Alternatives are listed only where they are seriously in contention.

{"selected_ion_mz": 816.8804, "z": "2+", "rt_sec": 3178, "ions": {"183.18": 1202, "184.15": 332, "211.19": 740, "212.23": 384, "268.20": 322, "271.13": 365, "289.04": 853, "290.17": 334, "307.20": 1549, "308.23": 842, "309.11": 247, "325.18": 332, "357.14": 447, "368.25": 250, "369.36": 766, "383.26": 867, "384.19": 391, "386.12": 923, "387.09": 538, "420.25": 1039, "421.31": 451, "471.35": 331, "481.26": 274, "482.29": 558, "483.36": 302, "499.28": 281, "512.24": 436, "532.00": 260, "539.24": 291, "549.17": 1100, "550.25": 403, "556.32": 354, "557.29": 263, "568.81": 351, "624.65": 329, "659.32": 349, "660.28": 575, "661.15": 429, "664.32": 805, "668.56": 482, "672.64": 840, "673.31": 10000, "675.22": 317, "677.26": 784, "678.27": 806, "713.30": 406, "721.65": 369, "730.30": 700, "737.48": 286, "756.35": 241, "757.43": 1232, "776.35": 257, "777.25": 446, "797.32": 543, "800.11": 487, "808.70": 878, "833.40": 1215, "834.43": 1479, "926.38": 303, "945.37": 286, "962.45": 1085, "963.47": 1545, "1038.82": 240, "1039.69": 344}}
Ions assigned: [(307.20, "y(2) +C[+57.0215]K"), (420.25, "y(3) +L"), (549.17, "y(4) +E"), (677.26, "y(5) +Q"), (776.35, "y(6) +V"), (833.40, "y(7) +G"), (962.45, "y(8) +E"), (673.31, "y(12)^2+"), (289.04, "b(3) +SSN"), (386.12, "b(4) +P"), (499.28, "b(5) +L"), (556.32, "b(6) +G"), (659.32, "y(5)-H2O"), (660.28, "y(5)-NH3"), (945.37, "y(8)-NH3"), (271.13, "b(3)-H2O"), (368.25, "b(4)-H2O"), (481.26, "b(5)-H2O"), (482.29, "b(5)-NH3"), (550.25, "y(4) M+1")]
Suggested sequence: SSNPLGDEGVQELC[+57.0215]K
Probability: 99%
Other contenders: none in contention
Mods: carbamidomethylation on C14; Mass error: +0.1 ppm; Explained intensity: 48%; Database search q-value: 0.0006; Protein: Ribonuclease inhibitor (Rnh1, Q91VI7); Protein positions: 344-358; Neutral mass: 1631.746 Da; Specificity: one end was not made by the enzyme

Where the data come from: The sample material stems from Mus musculus. The sample: material: oncogene-expressing (E1A, HRas G12V) mouse embryonic fibroblasts; genotype: control shRNA (Renilla); medium: DMEM with 10% FBS. Proteins were proteolysed with trypsin. Instrument = Orbitrap Eclipse; fragmentation = HCD. Fragment m/z values are accurate only to about 0.5.